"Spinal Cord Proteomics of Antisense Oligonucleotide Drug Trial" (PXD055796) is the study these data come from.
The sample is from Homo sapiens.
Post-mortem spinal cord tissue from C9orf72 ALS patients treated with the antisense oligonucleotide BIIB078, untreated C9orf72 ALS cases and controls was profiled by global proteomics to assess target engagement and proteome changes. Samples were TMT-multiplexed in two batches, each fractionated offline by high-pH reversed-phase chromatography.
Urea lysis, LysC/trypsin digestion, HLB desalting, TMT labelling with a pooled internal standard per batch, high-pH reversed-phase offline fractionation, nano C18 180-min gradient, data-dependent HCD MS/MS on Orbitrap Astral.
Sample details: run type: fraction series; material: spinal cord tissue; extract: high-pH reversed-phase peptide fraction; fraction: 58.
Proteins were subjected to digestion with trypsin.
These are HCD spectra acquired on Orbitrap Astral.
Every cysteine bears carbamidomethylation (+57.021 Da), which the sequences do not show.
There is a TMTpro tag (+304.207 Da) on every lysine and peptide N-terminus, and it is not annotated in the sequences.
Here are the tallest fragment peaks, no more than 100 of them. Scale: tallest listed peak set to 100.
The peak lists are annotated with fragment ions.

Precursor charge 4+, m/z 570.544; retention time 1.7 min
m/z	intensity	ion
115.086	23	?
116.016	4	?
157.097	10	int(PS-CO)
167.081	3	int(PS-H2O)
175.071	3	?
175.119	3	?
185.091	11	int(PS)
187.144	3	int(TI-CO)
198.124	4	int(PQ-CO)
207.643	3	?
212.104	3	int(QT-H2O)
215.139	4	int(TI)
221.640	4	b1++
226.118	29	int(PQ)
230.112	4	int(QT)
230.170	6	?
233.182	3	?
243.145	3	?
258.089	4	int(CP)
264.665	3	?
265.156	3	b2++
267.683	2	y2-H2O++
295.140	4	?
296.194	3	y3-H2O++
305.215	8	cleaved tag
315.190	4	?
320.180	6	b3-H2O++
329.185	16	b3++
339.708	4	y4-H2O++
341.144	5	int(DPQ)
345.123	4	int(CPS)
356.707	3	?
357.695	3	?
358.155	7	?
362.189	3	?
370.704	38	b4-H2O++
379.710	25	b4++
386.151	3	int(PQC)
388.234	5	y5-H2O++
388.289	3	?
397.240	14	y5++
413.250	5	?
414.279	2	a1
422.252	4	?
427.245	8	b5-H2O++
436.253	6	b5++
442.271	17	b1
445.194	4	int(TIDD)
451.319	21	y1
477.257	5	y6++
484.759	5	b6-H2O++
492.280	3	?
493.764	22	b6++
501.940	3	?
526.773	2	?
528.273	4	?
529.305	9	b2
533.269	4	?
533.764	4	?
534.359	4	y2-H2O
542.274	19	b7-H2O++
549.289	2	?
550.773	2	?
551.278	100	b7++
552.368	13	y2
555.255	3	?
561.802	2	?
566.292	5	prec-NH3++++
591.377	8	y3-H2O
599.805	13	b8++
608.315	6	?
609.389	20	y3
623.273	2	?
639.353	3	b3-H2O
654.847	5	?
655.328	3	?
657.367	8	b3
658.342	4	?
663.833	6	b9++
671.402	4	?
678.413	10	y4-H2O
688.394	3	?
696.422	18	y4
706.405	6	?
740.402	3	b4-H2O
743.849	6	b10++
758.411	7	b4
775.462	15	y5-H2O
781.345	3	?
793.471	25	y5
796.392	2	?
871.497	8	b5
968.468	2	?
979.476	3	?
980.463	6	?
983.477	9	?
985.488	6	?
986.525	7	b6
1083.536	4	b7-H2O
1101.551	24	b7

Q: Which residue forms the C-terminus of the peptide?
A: K, lysine.

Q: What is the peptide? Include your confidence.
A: HSQTIDDPQCPSGTK
Assignment confidence: very strong, 99%

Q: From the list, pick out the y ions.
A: y1, y2, y3, y4, y5 and y6.

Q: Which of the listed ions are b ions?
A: b1, b2, b3, b4, b5, b6, b7, b8, b9 and b10.

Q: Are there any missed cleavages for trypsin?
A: There are none.

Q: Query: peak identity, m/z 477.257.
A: Peak m/z 477.257 -> y6++: the last 6 residues (CPSGTK), charge 2+.